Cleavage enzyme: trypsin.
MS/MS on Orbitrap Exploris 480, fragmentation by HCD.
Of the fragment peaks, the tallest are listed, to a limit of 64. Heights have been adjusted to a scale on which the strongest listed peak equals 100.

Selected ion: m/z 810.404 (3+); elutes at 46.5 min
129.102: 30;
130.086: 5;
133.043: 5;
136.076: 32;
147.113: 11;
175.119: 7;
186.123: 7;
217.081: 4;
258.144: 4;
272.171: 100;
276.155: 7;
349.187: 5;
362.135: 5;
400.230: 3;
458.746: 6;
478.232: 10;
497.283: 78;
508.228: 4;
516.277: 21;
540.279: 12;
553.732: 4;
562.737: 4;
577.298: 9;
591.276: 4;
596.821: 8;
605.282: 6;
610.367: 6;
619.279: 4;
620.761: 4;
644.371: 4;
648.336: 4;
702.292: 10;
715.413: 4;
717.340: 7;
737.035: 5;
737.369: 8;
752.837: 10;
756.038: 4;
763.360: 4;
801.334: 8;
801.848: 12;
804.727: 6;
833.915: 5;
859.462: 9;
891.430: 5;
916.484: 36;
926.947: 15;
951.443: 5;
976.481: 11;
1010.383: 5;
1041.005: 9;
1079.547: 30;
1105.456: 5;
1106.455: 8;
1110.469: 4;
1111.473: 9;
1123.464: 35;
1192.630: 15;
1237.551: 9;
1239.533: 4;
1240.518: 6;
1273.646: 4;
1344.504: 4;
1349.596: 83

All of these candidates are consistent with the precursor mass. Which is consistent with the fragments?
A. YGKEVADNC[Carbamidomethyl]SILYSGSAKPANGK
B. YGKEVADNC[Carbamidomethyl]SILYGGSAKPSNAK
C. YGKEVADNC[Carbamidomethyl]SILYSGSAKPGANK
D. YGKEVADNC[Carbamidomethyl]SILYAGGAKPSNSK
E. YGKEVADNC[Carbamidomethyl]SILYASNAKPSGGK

(B)

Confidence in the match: 90%
Interpreted peaks: 129.10 is y1-H2O | 130.09 is y1-NH3 | 133.04 is C(cam) immonium | 136.08 is Y immonium | 147.11 is y1 | 349.19 is b3 | 458.75 is y10++ | 478.23 is b4 | 516.28 is y5 | 540.28 is y11++ | 553.73 is b10-H2O++ | 562.74 is b10++ | 577.30 is b5 | 596.82 is y12++ | 619.28 is b11++ | 644.37 is y6 | 648.34 is b6 | 715.41 is y7 | 737.04 is y21+++ | 737.37 is y21+++ iso1 | 756.04 is y22+++ | 763.36 is b7 | 804.73 is precursor-NH3+++ | 833.92 is y16++ | 859.46 is y9 | 891.43 is y17++ | 916.48 is y10 | 926.95 is y18++ | 976.48 is y19++ | 1041.01 is y20++ | 1079.55 is y11 | 1106.46 is b10-H2O | 1192.63 is y12 | 1237.55 is b11
Apparently also in the isolation window: DAC[Carbamidomethyl]GGC[Carbamidomethyl]FNKIPPQR, 2+, precursor 810.37. Ions: 175.12 is y1 | 400.23 is y3 | 497.28 is y4 | 610.37 is y5 | 1010.38 is b9 | 1123.46 is b10 | 1273.65 is y11